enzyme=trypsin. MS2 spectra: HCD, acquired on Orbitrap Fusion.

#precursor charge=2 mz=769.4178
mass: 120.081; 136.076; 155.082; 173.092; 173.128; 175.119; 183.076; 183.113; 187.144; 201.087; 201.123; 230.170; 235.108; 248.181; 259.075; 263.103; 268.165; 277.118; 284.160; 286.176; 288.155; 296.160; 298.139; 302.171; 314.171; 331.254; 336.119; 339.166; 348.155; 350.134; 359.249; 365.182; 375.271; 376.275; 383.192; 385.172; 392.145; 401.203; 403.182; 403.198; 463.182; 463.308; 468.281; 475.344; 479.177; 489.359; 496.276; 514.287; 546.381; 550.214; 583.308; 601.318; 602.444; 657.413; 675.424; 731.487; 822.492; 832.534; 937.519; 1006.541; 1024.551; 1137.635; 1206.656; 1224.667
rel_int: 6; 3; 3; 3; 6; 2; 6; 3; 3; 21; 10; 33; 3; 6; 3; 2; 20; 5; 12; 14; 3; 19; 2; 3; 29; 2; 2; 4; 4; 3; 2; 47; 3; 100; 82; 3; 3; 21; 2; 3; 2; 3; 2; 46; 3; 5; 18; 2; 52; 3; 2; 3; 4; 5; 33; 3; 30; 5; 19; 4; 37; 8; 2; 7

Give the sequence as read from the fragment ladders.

Given a precursor m/z of 769.4178 and a charge of 2+, the neutral mass equals 1536.821 Da.

The y ladder begins at 19.018 (water plus a proton) and is read from the C-terminus:
y1 376.275: +357.257 = K(+229.16)
y2 475.344: +99.069 = V
y3 546.381: +71.037 = A
y4 675.424: +129.043 = E
y5 822.492: +147.068 = F
y6 937.519: +115.027 = D
y7 1024.551: +87.032 = S
y8 1137.635: +113.084 = L/I
y9 1224.667: +87.032 = S
From the end of the y ladder to the whole peptide (MH+): 313.16 = a stretch that the mass alone does not identify

With a proton (1.007) as the starting point, the b ladder from the N-terminus reads:
b2 201.087: +200.080 = a gap consistent with A + E, or C + P
b3 314.171: +113.084 = L/I
b4 401.203: +87.032 = S
b5 514.287: +113.084 = L/I
b6 601.318: +87.031 = S

So far the sequence reads (200.080 Da)LSLSDFEAVK(tmt), with masses in place of the unread parts. L = Leu or Ile.

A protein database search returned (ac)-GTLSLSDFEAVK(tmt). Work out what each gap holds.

200.080 = (ac)-GT (calculated 200.080)
Total: 1536.824 Da calculated, 1536.821 Da from the precursor.

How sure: 99%
Labelled peaks: 376.275: y(1) +K(tmt); 475.344: y(2) +V; 546.381: y(3) +A; 675.424: y(4) +E; 822.492: y(5) +F; 937.519: y(6) +D; 1024.551: y(7) +S; 1137.635: y(8) +L; 1224.667: y(9) +S; 201.087: b(2) +(ac)-GT; 314.171: b(3) +L; 401.203: b(4) +S; 514.287: b(5) +L; 601.318: b(6) +S; 359.249: y(1)-NH3; 657.413: y(4)-H2O; 1006.541: y(7)-H2O; 1206.656: y(9)-H2O; 183.076: b(2)-H2O; 296.160: b(3)-H2O; 383.192: b(4)-H2O; 496.276: b(5)-H2O; 583.308: b(6)-H2O; 173.092: a(2); 286.176: a(3); 173.128: int. LS-CO; 183.113: int. LS-H2O; 201.123: int. LS; 235.108: int. DF-CO; 263.103: int. DF; 277.118: int. FE; 284.160: int. TLS-H2O; 288.155: int. SLS; 302.171: int. TLS; 348.155: int. FEA; 350.134: int. SDF; 392.145: int. DFE; 403.182: int. SLSD; 463.182: int. DFEA; 479.177: int. SDFE; 120.081: imm(F); 230.170: tag ion